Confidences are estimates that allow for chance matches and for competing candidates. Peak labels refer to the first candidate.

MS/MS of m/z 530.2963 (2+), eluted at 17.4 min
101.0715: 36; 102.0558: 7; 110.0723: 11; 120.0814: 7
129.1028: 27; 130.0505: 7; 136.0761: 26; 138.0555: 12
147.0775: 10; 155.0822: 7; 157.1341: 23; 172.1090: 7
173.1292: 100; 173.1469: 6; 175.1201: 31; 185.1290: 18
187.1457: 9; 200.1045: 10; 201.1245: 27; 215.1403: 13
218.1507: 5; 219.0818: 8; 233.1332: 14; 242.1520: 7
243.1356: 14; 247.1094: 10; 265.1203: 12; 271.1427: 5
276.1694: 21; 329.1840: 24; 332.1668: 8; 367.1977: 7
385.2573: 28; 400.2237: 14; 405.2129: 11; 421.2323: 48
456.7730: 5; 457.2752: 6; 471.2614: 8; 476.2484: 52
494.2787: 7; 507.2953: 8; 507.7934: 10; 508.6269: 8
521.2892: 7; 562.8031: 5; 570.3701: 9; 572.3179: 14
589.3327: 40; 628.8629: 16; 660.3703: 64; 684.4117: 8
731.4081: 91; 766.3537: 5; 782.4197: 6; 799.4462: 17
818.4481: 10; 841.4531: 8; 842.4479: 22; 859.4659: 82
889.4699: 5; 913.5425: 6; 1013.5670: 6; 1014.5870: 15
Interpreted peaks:
- y1, 175.12
- y2, 276.17
- y3, 405.21
- y4, 476.25
- y5, 589.33
- y6, 660.37
- y7, 731.41
- y8, 859.47
- b2, 201.12
- b3, 329.18
- b4, 400.22
- b5, 471.26
- y8-H2O, 841.45
- y8-NH3, 842.45
- y8-H2O++, 421.23
- a2, 173.13
- prec-H2O++, 521.29
- internal AL-CO, 157.13
- internal QA-CO, 172.11
- internal AL, 185.13
- internal QA, 200.10
- internal IQ, 242.15
- internal QAA, 271.14
- Q immonium, 101.07
- E immonium, 102.06
Suggested sequence: SIQAALAETR
Probability: 99%
Alternatives: n/a
Molecular formula: C44H78N14O16
Calculated mass: 1058.5720 Da
Intensity explained: 65%
Bond coverage: 8 of 9
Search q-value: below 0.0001
Protein match: Arginine utilization regulatory protein RocR (DEACI_0843, A0A8S0WWD0)
Residues: 499-508
Organism: Acididesulfobacillus acetoxydans

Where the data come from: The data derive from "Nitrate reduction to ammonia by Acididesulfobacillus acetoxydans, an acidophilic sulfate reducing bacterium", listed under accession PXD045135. Source species: Acididesulfobacillus acetoxydans. Conditions of this sample: strain: DSM 29876; material: cells; medium: anoxic basal medium with glycerol and yeast extract; time: mid-exponential phase; treatment: nitrate as electron acceptor (20 mM nitrate). The enzyme used for digestion was trypsin. The spectra come from Orbitrap Exploris 480, and fragmentation was by HCD.